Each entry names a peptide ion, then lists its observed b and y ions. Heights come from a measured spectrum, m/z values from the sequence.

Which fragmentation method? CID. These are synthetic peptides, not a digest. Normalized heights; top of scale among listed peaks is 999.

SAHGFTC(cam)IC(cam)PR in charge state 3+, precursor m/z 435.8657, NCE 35
peak 136.589 20 (y2 2+)
peak 175.119 280 (y1)
peak 216.605 160 (y3 2+)
peak 272.172 490 (y2)
peak 273.147 220 (y4 2+)
peak 301.140 70 (b6 2+)
peak 353.157 230 (b4)
peak 381.155 939 (b7 2+)
peak 403.686 80 (y6 2+)
peak 432.202 260 (y3)
peak 500.225 70 (b5)
peak 517.713 240 (b9 2+)
peak 545.286 999 (y4)
peak 566.239 20 (b10 2+)
peak 574.260 30 (y9 2+)
peak 601.273 150 (b6)
peak 705.317 90 (y5)
peak 761.304 380 (b7)
peak 874.388 90 (b8)

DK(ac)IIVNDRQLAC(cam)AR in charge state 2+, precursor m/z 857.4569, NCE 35
peak 286.140 50 (b2)
peak 399.224 100 (b3)
peak 406.187 10 (y3)
peak 437.737 200 (y7 2+)
peak 477.224 20 (y4)
peak 512.308 30 (b4)
peak 590.308 30 (y5)
peak 611.376 20 (b5)
peak 658.349 20 (y11 2+)
peak 714.891 30 (y12 2+)
peak 718.366 70 (y6)
peak 799.943 999 (y13 2+)
peak 840.446 80 (b7)
peak 874.468 90 (y7)
peak 996.547 20 (b8)
peak 1124.606 10 (b9)
peak 1237.690 20 (b10)
peak 1308.727 30 (b11)
peak 1539.795 20 (b13)

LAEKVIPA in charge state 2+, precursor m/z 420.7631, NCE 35
peak 185.128 130 (b2)
peak 187.108 709 (y2)
peak 300.192 40 (y3)
peak 314.171 20 (b3)
peak 328.703 20 (y6 2+)
peak 376.239 290 (b7 2+)
peak 442.266 10 (b4)
peak 527.355 30 (y5)
peak 541.334 50 (b5)
peak 654.419 999 (b6)
peak 656.398 350 (y6)
peak 727.435 40 (y7)

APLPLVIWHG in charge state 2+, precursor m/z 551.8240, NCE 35
peak 169.097 40 (b2)
peak 213.098 30 (y2)
peak 282.181 180 (b3)
peak 379.234 10 (b4)
peak 399.178 50 (y3)
peak 411.237 280 (y7 2+)
peak 467.779 410 (y8 2+)
peak 492.318 50 (b5)
peak 512.262 130 (y4)
peak 514.308 190 (b9 2+)
peak 516.305 150 (y9 2+)
peak 591.386 60 (b6)
peak 611.330 60 (y5)
peak 704.471 40 (b7)
peak 724.414 50 (y6)
peak 821.467 999 (y7)
peak 890.550 30 (b8)
peak 934.551 110 (y8)

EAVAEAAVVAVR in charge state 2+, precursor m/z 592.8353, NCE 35
peak 175.119 60 (y1)
peak 201.087 140 (b2)
peak 274.187 350 (y2)
peak 300.155 170 (b3)
peak 343.221 40 (y7 2+)
peak 345.224 669 (y3)
peak 371.193 110 (b4)
peak 407.743 10 (y8 2+)
peak 443.261 60 (y9 2+)
peak 444.293 899 (y4)
peak 492.795 140 (y10 2+)
peak 500.235 170 (b5)
peak 528.314 50 (y11 2+)
peak 543.361 759 (y5)
peak 571.272 250 (b6)
peak 614.398 719 (y6)
peak 642.309 250 (b7)
peak 685.436 999 (y7)
peak 741.378 410 (b8)
peak 814.478 679 (y8)
peak 840.446 360 (b9)
peak 885.515 719 (y9)
peak 911.483 320 (b10)
peak 984.584 130 (y10)
peak 1010.552 150 (b11)

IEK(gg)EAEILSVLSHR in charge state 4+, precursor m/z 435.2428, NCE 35
peak 156.593 10 (y2 2+)
peak 175.119 20 (y1)
peak 200.109 20 (y3 2+)
peak 243.134 220 (b2)
peak 256.651 90 (y4 2+)
peak 271.164 50 (y7 3+)
peak 306.185 80 (y5 2+)
peak 307.661 130 (b4 2+)
peak 308.859 200 (y8 3+)
peak 312.178 40 (y2)
peak 343.179 170 (b5 2+)
peak 349.701 649 (y6 2+)
peak 351.873 20 (y9 3+)
peak 375.552 190 (y10 3+)
peak 399.210 370 (y3)
peak 406.243 949 (y7 2+)
peak 407.701 360 (b6 2+)
peak 462.785 999 (y8 2+)
peak 464.243 230 (b7 2+)
peak 485.272 20 (b3)
peak 499.279 949 (y12 3+)
peak 512.294 200 (y4)
peak 520.785 90 (b8 2+)
peak 521.951 20 (b13 3+)
peak 527.306 509 (y9 2+)
peak 542.293 679 (y13 3+)
peak 562.825 270 (y10 2+)
peak 564.301 50 (b9 2+)
peak 611.362 40 (y5)
peak 613.835 20 (b10 2+)
peak 614.314 70 (b4)
peak 627.346 70 (y11 2+)
peak 685.352 90 (b5)
peak 698.394 80 (y6)
peak 811.478 10 (y7)
peak 814.394 160 (b6)
peak 927.478 50 (b7)

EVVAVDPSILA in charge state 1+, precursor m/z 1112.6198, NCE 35
peak 399.224 40 (b4)
peak 498.292 80 (b5)
peak 500.308 340 (y5)
peak 613.319 110 (b6)
peak 615.335 160 (y6)
peak 710.372 20 (b7)
peak 714.403 30 (y7)
peak 785.440 90 (y8)
peak 797.404 50 (b8)
peak 884.509 70 (y9)
peak 910.488 999 (b9)
peak 1023.572 849 (b10)

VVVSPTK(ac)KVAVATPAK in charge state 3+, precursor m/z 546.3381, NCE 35
peak 199.144 110 (b2)
peak 298.213 50 (b3)
peak 315.203 10 (y3)
peak 385.245 20 (b4)
peak 416.250 60 (y4)
peak 441.276 20 (b8 2+)
peak 442.782 20 (y9 2+)
peak 487.287 80 (y5)
peak 490.811 160 (b9 2+)
peak 526.329 210 (b10 2+)
peak 527.835 40 (y10 2+)
peak 575.863 80 (b11 2+)
peak 586.356 140 (y6)
peak 611.382 110 (b12 2+)
peak 626.885 120 (y12 2+)
peak 657.393 110 (y7)
peak 661.906 20 (b13 2+)
peak 670.401 320 (y13 2+)
peak 719.935 999 (y14 2+)
peak 745.951 10 (b15 2+)
peak 753.451 40 (b7)
peak 769.469 30 (y15 2+)
peak 881.545 10 (b8)
peak 1051.651 10 (b10)

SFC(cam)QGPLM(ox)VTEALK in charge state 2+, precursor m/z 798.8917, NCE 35
peak 235.108 10 (b2)
peak 260.197 20 (y2)
peak 331.234 50 (y3)
peak 395.138 70 (b3)
peak 460.277 50 (y4)
peak 509.286 10 (y9 2+)
peak 523.197 60 (b4)
peak 537.797 10 (y10 2+)
peak 561.324 100 (y5)
peak 580.218 80 (b5)
peak 601.826 40 (y11 2+)
peak 660.393 110 (y6)
peak 677.271 20 (b6)
peak 681.841 999 (y12 2+)
peak 755.376 50 (y13 2+)
peak 790.355 140 (b7)
peak 807.428 80 (y7)
peak 920.512 30 (y8)
peak 937.391 40 (b8)
peak 1017.565 340 (y9)
peak 1036.459 60 (b9)
peak 1074.586 599 (y10)
peak 1137.507 40 (b10)
peak 1202.645 150 (y11)
peak 1266.549 60 (b11)
peak 1337.586 40 (b12)
peak 1362.676 20 (y12)
peak 1450.671 120 (b13)

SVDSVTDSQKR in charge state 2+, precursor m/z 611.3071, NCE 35
peak 175.119 10 (y1)
peak 187.108 50 (b2)
peak 302.135 70 (b3)
peak 303.214 30 (y2)
peak 367.693 60 (y6 2+)
peak 389.167 60 (b4)
peak 417.227 30 (y7 2+)
peak 431.272 40 (y3)
peak 460.743 340 (y8 2+)
peak 488.235 40 (b5)
peak 518.305 999 (y4)
peak 567.791 50 (y10 2+)
peak 589.283 160 (b6)
peak 633.331 180 (y5)
peak 704.310 40 (b7)
peak 734.379 729 (y6)
peak 833.448 140 (y7)
peak 920.480 90 (y8)
peak 1035.506 180 (y9)
peak 1047.495 30 (b10)

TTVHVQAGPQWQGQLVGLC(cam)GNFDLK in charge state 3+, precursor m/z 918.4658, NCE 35
peak 375.224 40 (y3)
peak 427.197 10 (y7 2+)
peak 439.230 20 (b4)
peak 510.267 10 (b10 2+)
peak 512.250 20 (y9 2+)
peak 522.292 40 (y4)
peak 538.298 40 (b5)
peak 561.784 20 (y10 2+)
peak 603.307 20 (b11 2+)
peak 618.326 30 (y11 2+)
peak 636.335 60 (y5)
peak 666.357 50 (b6)
peak 667.336 80 (b12 2+)
peak 682.356 20 (y12 2+)
peak 693.357 250 (y6)
peak 695.847 40 (b13 2+)
peak 710.866 30 (y13 2+)
peak 737.394 70 (b7)
peak 759.876 150 (b14 2+)
peak 774.896 70 (y14 2+)
peak 794.416 60 (b8)
peak 816.418 539 (b15 2+)
peak 853.387 400 (y7)
peak 865.952 609 (b16 2+)
peak 867.935 110 (y15 2+)
peak 891.468 70 (b9)
peak 894.463 240 (b17 2+)
peak 931.965 30 (y16 2+)
peak 951.005 250 (b18 2+)
peak 966.471 180 (y8)
peak 980.491 60 (y17 2+)
peak 1009.002 40 (y18 2+)
peak 1019.527 80 (b10)
peak 1023.493 999 (y9)
peak 1031.020 270 (b19 2+)
peak 1044.520 90 (y19 2+)
peak 1059.531 50 (b20 2+)
peak 1108.549 90 (y20 2+)
peak 1122.561 330 (y10)
peak 1158.084 20 (y21 2+)
peak 1190.087 80 (b22 2+)
peak 1205.606 30 (b11)
peak 1226.613 10 (y22 2+)
peak 1235.645 110 (y11)
peak 1247.600 200 (b23 2+)
peak 1276.147 20 (y23 2+)
peak 1304.142 90 (b24 2+)
peak 1326.671 20 (y24 2+)
peak 1333.665 60 (b12)
peak 1363.704 20 (y12)
peak 1390.686 20 (b13)
peak 1420.725 100 (y13)
peak 1518.745 20 (b14)
peak 1734.863 10 (y15)